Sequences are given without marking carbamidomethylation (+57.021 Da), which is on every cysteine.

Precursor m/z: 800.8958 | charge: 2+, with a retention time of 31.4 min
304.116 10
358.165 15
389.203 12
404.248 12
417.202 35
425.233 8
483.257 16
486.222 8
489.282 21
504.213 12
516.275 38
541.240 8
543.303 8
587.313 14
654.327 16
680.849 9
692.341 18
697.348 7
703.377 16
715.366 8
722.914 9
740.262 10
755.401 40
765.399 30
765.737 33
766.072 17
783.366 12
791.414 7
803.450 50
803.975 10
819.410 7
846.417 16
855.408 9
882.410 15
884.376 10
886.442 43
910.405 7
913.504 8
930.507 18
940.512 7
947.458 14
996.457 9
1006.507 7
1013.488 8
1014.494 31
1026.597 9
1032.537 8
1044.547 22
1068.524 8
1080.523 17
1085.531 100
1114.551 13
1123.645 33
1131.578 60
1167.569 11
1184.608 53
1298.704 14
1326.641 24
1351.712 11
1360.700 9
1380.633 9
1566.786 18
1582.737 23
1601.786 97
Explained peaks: [(404.248, "y4"), (755.401, "y7 +TSY"), (886.442, "y8 +M"), (1014.494, "y9 +Q"), (1085.531, "y10 +A"), (1184.608, "y11 +V"), (304.116, "b3 +STD"), (417.202, "b4 +I"), (516.275, "b5 +V"), (587.313, "b6 +A"), (715.366, "b7 +Q"), (846.417, "b8 +M"), (947.458, "b9 +T"), (1068.524, "y10-NH3"), (1167.569, "y11-NH3"), (697.348, "b7-H2O"), (1380.633, "b13-NH3")]
Interpretation: STDIVAQMTSYTVGK
Probability: 99%
Other candidates: none
Modified residues: none | Chemical formula: C68H113N17O25S | Bonds covered: 8 of 14 | Order not shown by the fragments: S1-D3, S10-Y11, T12-K15
Probably co-isolated: EIDISNQVDVSNLR [z=2] - b3 358.165, y4 489.282, y6 703.377, y8 930.507, y9 1044.547, y10 1131.578

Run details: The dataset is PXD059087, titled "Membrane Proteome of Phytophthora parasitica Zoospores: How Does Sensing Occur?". Species sampled: Phytophthora nicotianae. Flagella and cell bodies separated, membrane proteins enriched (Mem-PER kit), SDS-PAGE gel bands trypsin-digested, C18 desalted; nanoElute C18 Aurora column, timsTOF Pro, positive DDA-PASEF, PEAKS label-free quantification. Experimental condition: material: zoospore flagella membrane fraction; time: zoospore stage; medium: V8 liquid medium, then 2% water agar for 7 days, zoospores released in water; extract: membrane-enriched (Mem-PER), SDS-PAGE gel band in-gel tryptic digest. Cleavage enzyme: trypsin. What were the spectra measured on? timsTOF Pro.